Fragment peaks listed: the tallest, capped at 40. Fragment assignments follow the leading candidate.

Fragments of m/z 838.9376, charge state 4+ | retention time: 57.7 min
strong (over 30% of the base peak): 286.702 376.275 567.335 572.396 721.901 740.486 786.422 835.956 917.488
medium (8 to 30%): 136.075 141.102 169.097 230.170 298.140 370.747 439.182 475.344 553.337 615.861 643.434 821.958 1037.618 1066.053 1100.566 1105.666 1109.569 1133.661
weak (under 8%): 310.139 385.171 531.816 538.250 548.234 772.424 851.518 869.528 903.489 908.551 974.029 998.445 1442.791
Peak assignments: 376.275: y1 +K[TMT6plex] | 475.344: y2 +V | 572.396: y3 +P | 286.702: y3^2 | 643.434: y4 +A | 740.486: y5 +P | 370.747: y5^2 | 869.528: y6 +E | 1037.618: y8 +PA | 908.551: b7 | 531.816: b9^2 +PG | 1133.661: b10 +A | 567.335: b10^2 | 615.861: b11^2 +P | 1442.791: b13 +PD | 721.901: b13^2 | 786.422: b14^2 +E | 835.956: b15^2 +V | 917.488: b16^2 +Y | 974.029: b17^2 +L | 851.518: y6-18 | 1066.053: b19-98^2 | 1109.569: b20-98^2 | 1105.666: a10 | 141.102: int(PA-28) | 169.097: int(PA) | 298.140: int(PAE) | 310.139: int(PPD) | 385.171: int(SPAE) | 439.182: int(PPDE) | 538.250: int(PPDEV) | 136.075: imm(Y) | 230.170: whole tag
Rank 1: [TMT6plex]-GPARPSLPGAPPDEVYLS[Phospho]DSPAEPAPVK[TMT6plex]
Posterior probability: 60%
Alternative assignments: [TMT6plex]-GPARPSLPGAPPDEVYLSDS[Phospho]PAEPAPVK[TMT6plex] (confidence 40%)
The doubt is over which residue is modified.
From protein: Synaptopodin 2-like protein (Synpo2l, Q8BWB1)
Position in protein: 158-185
Measured neutral mass: 3351.721 Da

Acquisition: Source organism: Mus musculus. The sample: strain: C57BL/6J; material: quadriceps muscle; extract: TiO2 phosphopeptide enrichment (acetyl-lysine flow-through); sex: female; mixed groups: young, aged, aged + Corylin, pooled reference. Proteins were subjected to digestion with trypsin. MS used: Orbitrap Fusion Lumos.